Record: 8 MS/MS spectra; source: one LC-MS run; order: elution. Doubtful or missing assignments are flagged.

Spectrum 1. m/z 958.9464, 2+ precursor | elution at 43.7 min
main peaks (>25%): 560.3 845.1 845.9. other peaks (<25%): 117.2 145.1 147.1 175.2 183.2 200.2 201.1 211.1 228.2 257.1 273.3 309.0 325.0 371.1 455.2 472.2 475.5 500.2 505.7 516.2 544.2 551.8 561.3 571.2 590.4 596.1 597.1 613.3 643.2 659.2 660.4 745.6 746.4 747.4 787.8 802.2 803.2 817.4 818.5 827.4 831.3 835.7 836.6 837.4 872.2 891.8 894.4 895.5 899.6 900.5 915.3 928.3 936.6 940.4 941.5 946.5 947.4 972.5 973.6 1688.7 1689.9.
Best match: VQPTGDENEEASVPC(cam)KR selected as M+1
Reliability: 0.99
Annotated peaks: 175.2: y1, 200.2: a2, 211.1: b2-NH3, 228.2: b2, 560.3: y4, 561.3: y4 isotope, 659.2: y5, 746.4: y6, 747.4: y6 isotope, 817.4: y7, 818.5: y7 isotope, 845.1: y15++, 946.5: y8, 1688.7: y15, 1689.9: y15 isotope

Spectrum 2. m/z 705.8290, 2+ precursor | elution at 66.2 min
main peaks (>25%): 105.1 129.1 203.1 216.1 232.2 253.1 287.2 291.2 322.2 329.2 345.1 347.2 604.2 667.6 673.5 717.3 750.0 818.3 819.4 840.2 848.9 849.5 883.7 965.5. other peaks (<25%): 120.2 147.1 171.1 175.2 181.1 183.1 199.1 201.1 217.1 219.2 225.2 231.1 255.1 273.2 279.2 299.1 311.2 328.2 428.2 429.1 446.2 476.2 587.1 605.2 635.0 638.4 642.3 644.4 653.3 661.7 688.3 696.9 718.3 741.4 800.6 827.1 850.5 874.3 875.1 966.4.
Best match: SQETFTLQEN(deam)GR
Reliability: 0.99
Mass error: +0.8 ppm
Annotated peaks: 120.2: immonium F, 175.2: y1, 199.1: b2-NH3, 216.1: b2, 232.2: y2, 328.2: b3-NH3, 329.2: y3-H2O, 345.1: b3, 347.2: y3, 428.2: b4-H2O, 429.1: b4-NH3, 446.2: b4, 476.2: y4, 604.2: y5, 605.2: y5 isotope, 696.9: p-H2O++, 717.3: y6, 718.3: y6 isotope, 818.3: y7, 819.4: y7 isotope, 965.5: y8, 966.4: y8 isotope

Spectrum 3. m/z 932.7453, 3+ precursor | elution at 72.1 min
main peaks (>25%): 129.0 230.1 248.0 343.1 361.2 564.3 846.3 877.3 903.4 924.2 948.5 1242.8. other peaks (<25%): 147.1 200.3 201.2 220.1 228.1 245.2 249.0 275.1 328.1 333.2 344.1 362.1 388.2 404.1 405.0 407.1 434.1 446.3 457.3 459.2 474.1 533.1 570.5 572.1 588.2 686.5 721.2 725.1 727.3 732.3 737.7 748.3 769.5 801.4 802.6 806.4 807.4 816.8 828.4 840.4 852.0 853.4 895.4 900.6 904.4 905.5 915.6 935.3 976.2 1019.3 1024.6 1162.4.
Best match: C(cam)SLINC(cam)PFTTC(cam)AKPQNGPGQC(cam)C(cam)PK selected as M+1
Reliability: 0.99
Annotated peaks: 129.0: y1-H2O, 147.1: y1, 220.1: a2, 230.1: b2-H2O, 248.0: b2, 333.2: a3, 343.1: b3-H2O, 361.2: b3, 362.1: b3 isotope, 404.1: y3, 474.1: b4, 564.3: y4, 588.2: b5, 721.2: y13++, 732.3: y6-NH3, 748.3: b6, 801.4: y14++, 828.4: b7-NH3 or y7-H2O, 846.3: y7, 852.0: y15++, 903.4: y8, 904.4: y8 isotope, 976.2: y17++, 1024.6: y18++

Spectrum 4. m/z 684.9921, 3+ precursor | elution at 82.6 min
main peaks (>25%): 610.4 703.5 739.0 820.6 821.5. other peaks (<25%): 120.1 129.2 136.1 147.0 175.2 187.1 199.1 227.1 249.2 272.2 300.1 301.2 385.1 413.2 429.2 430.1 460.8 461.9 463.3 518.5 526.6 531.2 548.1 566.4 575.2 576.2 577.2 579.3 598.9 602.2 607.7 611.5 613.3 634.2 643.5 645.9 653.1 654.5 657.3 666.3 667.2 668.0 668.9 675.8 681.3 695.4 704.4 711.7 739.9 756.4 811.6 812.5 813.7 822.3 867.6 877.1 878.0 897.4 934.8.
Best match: ADLLYAADSPDFC(cam)APNRR selected as M+1
Reliability: 0.99
Annotated peaks: 120.1: immonium F, 136.1: immonium Y, 175.2: y1, 187.1: b2, 300.1: b3, 413.2: b4, 460.8: b9++ or y7++, 576.2: b5, 610.4: y10++, 613.3: y5, 668.0: y11++, 703.5: y12++, 739.0: y13++, 820.6: y14++, 877.1: y15++

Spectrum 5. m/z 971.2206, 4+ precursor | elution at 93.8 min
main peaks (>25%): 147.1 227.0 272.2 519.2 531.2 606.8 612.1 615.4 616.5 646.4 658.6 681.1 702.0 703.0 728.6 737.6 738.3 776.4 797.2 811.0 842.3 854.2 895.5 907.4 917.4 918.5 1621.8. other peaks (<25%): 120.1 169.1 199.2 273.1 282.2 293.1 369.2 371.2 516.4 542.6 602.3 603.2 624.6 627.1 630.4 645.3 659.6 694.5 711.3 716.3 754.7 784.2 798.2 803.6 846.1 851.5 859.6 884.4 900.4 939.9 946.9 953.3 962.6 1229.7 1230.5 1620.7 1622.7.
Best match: LLYEIQNRDEQAFPALSSSSVSQSPSQNSNAC(cam)VPR selected as M+2
Reliability: 0.90
Annotated peaks: 120.1: immonium F, 199.2: a2, 227.0: b2, 272.2: y2, 371.2: y3, 519.2: b4, 531.2: y4, 602.3: y5, 615.4: y11++, 702.0: b11++, 716.3: y6, 737.6: b12++, 811.0: b13++, 859.6: b14++ or y16++, 900.4: y8-NH3, 917.4: y8, 918.5: y8 isotope, 946.9: y18++, 1230.5: y24-H2O++, 1620.7: b13, 1621.8: b13 isotope

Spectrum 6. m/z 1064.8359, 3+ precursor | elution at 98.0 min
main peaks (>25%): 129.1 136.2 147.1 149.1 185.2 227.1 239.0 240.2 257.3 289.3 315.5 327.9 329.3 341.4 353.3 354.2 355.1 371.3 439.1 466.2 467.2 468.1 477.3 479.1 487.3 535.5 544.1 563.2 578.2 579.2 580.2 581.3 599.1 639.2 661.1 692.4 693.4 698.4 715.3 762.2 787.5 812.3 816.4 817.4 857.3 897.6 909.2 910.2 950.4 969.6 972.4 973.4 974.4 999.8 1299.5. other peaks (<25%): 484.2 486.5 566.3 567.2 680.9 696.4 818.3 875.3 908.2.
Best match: QQNLILSYAEDETDVEGTVN(deam)GVTHTSTGGR
Reliability: 0.80
Annotated peaks: 136.2: immonium Y, 239.0: b2-H2O or y5++, 257.3: b2, 289.3: y3, 353.3: b3-H2O, 371.3: b3, 477.3: y5, 484.2: b4, 578.2: y6, 698.4: y7-NH3, 715.3: y7, 816.4: y8, 950.4: y19-H2O++, 972.4: y10

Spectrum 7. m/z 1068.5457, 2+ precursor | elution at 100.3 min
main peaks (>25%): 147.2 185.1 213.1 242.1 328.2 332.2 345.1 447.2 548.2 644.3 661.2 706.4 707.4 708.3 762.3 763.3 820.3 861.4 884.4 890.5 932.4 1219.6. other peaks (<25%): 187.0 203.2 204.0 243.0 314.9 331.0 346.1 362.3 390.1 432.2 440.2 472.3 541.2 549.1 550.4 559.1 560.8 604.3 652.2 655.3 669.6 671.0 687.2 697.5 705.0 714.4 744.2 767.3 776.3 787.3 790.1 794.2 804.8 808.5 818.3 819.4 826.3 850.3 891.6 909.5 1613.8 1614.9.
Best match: LVTTNDC(cam)ILSSAVTLTN(deam)GAGK
Reliability: 0.99
Mass error: -0.5 ppm
Annotated peaks: 147.2: y1, 185.1: a2, 187.0: y2-NH3, 204.0: y2, 213.1: b2, 332.2: y4, 447.2: y5, 548.2: y6, 549.1: y6 isotope, 644.3: b6, 661.2: y7, 762.3: y8, 763.3: y8 isotope, 776.3: a7, 787.3: b7-NH3, 861.4: y9, 932.4: y10, 1219.6: y13

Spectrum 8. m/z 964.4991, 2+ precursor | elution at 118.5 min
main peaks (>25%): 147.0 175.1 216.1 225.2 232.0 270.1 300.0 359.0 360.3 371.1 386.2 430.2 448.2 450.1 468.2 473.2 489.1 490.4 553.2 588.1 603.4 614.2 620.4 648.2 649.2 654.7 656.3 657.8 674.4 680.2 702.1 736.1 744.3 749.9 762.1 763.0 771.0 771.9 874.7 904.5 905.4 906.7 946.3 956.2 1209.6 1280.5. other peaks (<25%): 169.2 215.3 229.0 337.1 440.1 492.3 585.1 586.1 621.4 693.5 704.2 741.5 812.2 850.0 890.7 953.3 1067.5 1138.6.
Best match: unidentified

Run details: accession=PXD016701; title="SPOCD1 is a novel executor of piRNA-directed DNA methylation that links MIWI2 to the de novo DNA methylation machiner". Sample origin: Mus musculus. Sample conditions: material: foetal testis; time: embryonic day 16.5; genotype: wild type; treatment: benzonase; extract: anti-HA immunoprecipitation. Digestion protease: trypsin. MS2 spectra: HCD, acquired on Orbitrap Fusion Lumos. Fragment masses are of low resolution, good to about 0.5 m/z.